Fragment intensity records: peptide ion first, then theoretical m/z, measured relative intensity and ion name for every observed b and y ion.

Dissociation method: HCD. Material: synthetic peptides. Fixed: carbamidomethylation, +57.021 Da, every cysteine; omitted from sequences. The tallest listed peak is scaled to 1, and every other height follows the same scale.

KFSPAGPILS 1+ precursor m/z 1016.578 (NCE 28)
(219.13,0.015) <y2>
(276.17,0.031) <b2>
(363.20,0.046) <b3>
(429.27,0.131) <y4>
(460.26,0.029) <b4>
(486.29,0.115) <y5>
(531.29,0.279) <b5>
(557.33,0.016) <y6>
(588.31,0.335) <b6>
(654.38,1.000) <y7>
(685.37,0.037) <b7>
(741.41,0.381) <y8>
(798.45,0.358) <b8>
(888.48,0.051) <y9>
(911.53,0.715) <b9>

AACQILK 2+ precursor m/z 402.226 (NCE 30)
(143.08,0.390) <b2>
(147.11,0.611) <y1>
(260.20,0.249) <y2>
(303.11,0.067) <b3>
(331.19,0.208) <y5(2+)>
(366.71,0.115) <y6(2+)>
(373.28,0.150) <y3>
(431.17,0.078) <b4>
(501.34,0.187) <y4>
(544.25,0.086) <b5>
(661.37,1.000) <y5>
(732.41,0.434) <y6>

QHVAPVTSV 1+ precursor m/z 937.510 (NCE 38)
(205.12,0.065) <y2>
(266.12,1.000) <b2>
(306.17,0.107) <y3>
(365.19,0.986) <b3>
(436.23,0.107) <b4>
(502.29,0.124) <y5>
(573.32,0.043) <y6>
(809.45,0.026) <y8>

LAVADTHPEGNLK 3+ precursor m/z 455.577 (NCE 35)
(147.11,0.223) <y1>
(185.13,0.567) <b2>
(216.13,0.003) <y4(2+)>
(260.20,0.074) <y2>
(284.20,0.031) <b3>
(329.18,0.051) <y6(2+)>
(355.23,0.004) <b4>
(374.24,0.022) <y3>
(397.71,0.189) <y7(2+)>
(431.26,0.138) <y4>
(448.24,0.217) <y8(2+)>
(470.26,0.004) <b5>
(496.25,0.135) <b10(2+)>
(505.75,0.172) <y9(2+)>
(541.27,0.516) <y10(2+)>
(553.27,0.003) <b11(2+)>
(560.30,0.069) <y5>
(590.80,0.310) <y11(2+)>
(626.32,0.173) <y12(2+)>
(657.36,1.000) <y6>
(794.42,0.086) <y7>
(895.46,0.056) <y8>
(1010.49,0.070) <y9>
(1081.53,0.099) <y10>
(1105.53,0.014) <b11>

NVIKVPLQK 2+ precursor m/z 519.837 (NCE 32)
(147.11,0.222) <y1>
(214.12,0.901) <b2>
(275.17,0.118) <y2>
(326.21,0.026) <b6(2+)>
(327.20,0.225) <b3>
(356.74,0.060) <y6(2+)>
(382.76,0.008) <b7(2+)>
(388.26,0.039) <y3>
(413.28,0.247) <y7(2+)>
(455.30,0.043) <b4>
(462.82,0.074) <y8(2+)>
(485.31,1.000) <y4>
(554.37,0.240) <b5>
(584.38,0.464) <y5>
(712.47,0.580) <y6>
(764.50,0.117) <b7>
(825.56,0.800) <y7>
(892.56,0.030) <b8>
(924.62,0.010) <y8>

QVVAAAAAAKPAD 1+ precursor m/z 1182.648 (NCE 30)
(430.23,0.478) <y4>
(469.28,0.944) <b5>
(540.31,0.989) <b6>
(611.35,1.000) <b7>
(682.39,0.944) <b8>

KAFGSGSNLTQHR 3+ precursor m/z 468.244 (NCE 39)
(156.59,0.026) <y2(2+)>
(175.12,0.671) <y1>
(200.14,0.109) <b2>
(271.15,0.036) <y4(2+)>
(312.18,0.400) <y2>
(347.21,0.040) <b3>
(440.24,0.524) <y3>
(500.25,0.043) <y9(2+)>
(528.76,0.060) <y10(2+)>
(541.28,1.000) <y4>
(548.28,0.077) <b6>
(602.30,0.047) <y11(2+)>
(635.31,0.098) <b7>
(654.37,0.267) <y5>
(749.36,0.288) <b8>
(768.41,0.130) <y6>
(855.44,0.067) <y7>
(912.46,0.062) <y8>
(999.50,0.083) <y9>
(1056.52,0.123) <y10>

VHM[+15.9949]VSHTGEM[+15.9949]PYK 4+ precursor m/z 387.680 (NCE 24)
(147.11,0.126) <y1>
(204.12,0.109) <y3(2+)>
(237.13,0.202) <b2>
(277.64,0.023) <y4(2+)>
(310.18,0.241) <y2>
(332.15,0.054) <b9(3+)>
(354.17,0.032) <b6(2+)>
(384.17,0.041) <b3>
(404.69,0.062) <b7(2+)>
(407.23,0.628) <y3>
(433.20,0.186) <b8(2+)>
(489.72,0.030) <y8(2+)>
(497.72,1.000) <b9(2+)>
(554.26,0.016) <y4>
(571.24,0.035) <b10(2+)>

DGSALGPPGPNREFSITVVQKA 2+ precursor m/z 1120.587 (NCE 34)
(173.06,0.091) <b2>
(218.15,1.000) <y2>
(260.09,0.354) <b3>
(331.12,0.311) <b4>
(346.21,0.159) <y3>
(444.21,0.104) <b5>
(445.28,0.132) <y4>
(501.23,0.099) <b6>
(544.35,0.041) <y5>
(645.39,0.036) <y6>
(849.41,0.053) <b10>

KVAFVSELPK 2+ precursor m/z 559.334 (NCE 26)
(147.11,0.021) <y1>
(228.17,0.177) <b2>
(244.17,0.370) <y2>
(299.21,0.064) <b3>
(357.25,0.083) <y3>
(446.28,0.042) <b4>
(486.28,0.009) <b9(2+)>
(486.29,0.009) <y4>
(545.34,0.054) <b5>
(573.32,0.119) <y5>
(632.38,0.009) <b6>
(672.39,0.160) <y6>
(761.42,0.080) <b7>
(819.46,0.203) <y7>
(874.50,0.272) <b8>
(890.50,1.000) <y8>
(971.56,0.010) <b9>
(989.57,0.479) <y9>

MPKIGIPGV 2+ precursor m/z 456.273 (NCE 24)
(118.09,0.044) <y1>
(175.11,0.013) <y2>
(229.10,0.030) <b2>
(272.16,1.000) <y3>
(320.70,0.004) <b6(2+)>
(357.20,0.027) <b3>
(369.22,0.050) <b7(2+)>
(385.24,0.015) <y4>
(390.75,0.285) <y8(2+)>
(397.73,0.050) <b8(2+)>
(470.28,0.032) <b4>
(527.30,0.043) <b5>
(555.35,0.014) <y6>
(640.39,0.906) <b6>
(683.45,0.092) <y7>
(737.44,0.005) <b7>
(780.50,0.481) <y8>
(794.46,0.087) <b8>